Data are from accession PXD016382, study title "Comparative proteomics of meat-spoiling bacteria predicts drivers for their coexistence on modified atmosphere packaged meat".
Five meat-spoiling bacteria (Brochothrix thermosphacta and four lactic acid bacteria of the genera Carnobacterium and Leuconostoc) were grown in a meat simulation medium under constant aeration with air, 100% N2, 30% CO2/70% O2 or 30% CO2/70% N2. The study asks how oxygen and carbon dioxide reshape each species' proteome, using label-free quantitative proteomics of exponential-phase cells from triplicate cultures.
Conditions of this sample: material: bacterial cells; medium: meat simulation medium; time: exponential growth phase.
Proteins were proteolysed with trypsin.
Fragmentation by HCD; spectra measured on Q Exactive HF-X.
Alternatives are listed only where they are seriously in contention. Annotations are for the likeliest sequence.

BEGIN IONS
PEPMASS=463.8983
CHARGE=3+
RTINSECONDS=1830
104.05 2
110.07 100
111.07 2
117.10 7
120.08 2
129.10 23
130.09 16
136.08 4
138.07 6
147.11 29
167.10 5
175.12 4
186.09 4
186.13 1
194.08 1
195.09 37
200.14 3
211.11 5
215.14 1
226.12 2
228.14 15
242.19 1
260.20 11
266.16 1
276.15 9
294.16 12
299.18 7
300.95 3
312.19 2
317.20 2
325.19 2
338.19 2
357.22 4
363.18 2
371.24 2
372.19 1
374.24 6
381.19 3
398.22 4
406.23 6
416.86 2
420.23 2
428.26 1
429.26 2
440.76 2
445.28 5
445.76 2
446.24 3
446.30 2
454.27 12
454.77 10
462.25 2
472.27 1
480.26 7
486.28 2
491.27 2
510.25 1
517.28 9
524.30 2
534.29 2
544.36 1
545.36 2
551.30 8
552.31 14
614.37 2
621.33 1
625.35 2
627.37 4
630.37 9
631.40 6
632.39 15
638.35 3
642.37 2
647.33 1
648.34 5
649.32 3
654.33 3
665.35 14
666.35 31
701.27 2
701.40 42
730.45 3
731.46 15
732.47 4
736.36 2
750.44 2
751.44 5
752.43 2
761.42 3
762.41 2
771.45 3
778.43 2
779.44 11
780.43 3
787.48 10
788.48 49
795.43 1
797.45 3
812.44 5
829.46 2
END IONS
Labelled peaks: no assignments
Peptide call: no peptide assigned